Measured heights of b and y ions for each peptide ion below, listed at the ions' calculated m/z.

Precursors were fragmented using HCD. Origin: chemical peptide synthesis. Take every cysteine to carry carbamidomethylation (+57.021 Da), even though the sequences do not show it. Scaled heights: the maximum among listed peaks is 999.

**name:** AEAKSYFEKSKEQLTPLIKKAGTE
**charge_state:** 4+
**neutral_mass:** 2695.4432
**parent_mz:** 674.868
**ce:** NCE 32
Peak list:
  148.060=999 <y_1>
  201.087=457 <b_2>
  249.108=148 <y_2>
  272.124=80 <b_3>
  373.724=66 <y_7 2+>
  478.792=772 <y_9 2+>
  487.251=119 <b_5>
  505.262=276 <y_5>
  529.316=73 <y_10 2+>
  580.965=98 <b_15 3+>
  613.316=154 <b_16 3+>
  633.357=420 <y_6>
  635.327=66 <b_11 2+>
  714.409=171 <y_13 2+>
  731.404=78 <b_19 3+>
  737.407=108 <y_19 3+>
  746.441=412 <y_7>
  766.418=188 <y_20 3+>
  797.383=141 <b_7>
  809.116=114 <y_21 3+>
  820.420=147 <b_14 2+>
  821.972=143 <y_15 2+>
  832.795=113 <y_22 3+>
  859.525=110 <y_8>
  870.944=205 <b_15 2+>
  956.578=757 <y_9>
  976.012=117 <b_17 2+>
  1057.625=102 <y_10>

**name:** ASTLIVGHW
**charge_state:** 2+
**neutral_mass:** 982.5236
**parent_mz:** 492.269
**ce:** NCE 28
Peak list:
  159.076=86 <b_2>
  205.097=50 <y_1>
  260.124=98 <b_3>
  306.169=49 <y_5 2+>
  342.156=163 <y_2>
  362.711=45 <y_6 2+>
  373.208=145 <b_4>
  390.224=4 <b_8 2+>
  399.178=342 <y_3>
  413.235=34 <y_7 2+>
  456.751=4 <y_8 2+>
  486.292=45 <b_5>
  498.246=680 <y_4>
  585.361=7 <b_6>
  611.330=999 <y_5>
  724.414=384 <y_6>
  779.441=15 <b_8>
  825.462=176 <y_7>
  912.494=46 <y_8>

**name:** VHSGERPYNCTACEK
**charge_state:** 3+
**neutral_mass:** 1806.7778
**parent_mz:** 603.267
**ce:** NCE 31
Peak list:
  147.113=57 <y_1>
  237.135=327 <b_2>
  276.155=30 <y_2>
  324.167=27 <b_3>
  436.186=41 <y_3>
  507.223=17 <y_4>
  571.734=9 <y_9 2+>
  600.764=6 <b_10 2+>
  608.271=18 <y_5>
  649.784=13 <y_10 2+>
  651.288=6 <b_11 2+>
  686.807=23 <b_12 2+>
  714.306=8 <y_11 2+>
  742.816=155 <y_12 2+>
  766.822=9 <b_13 2+>
  768.302=16 <y_6>
  786.333=999 <y_13 2+>
  831.343=7 <b_14 2+>
  854.862=43 <y_14 2+>
  882.344=8 <y_7>
  1142.460=21 <y_9>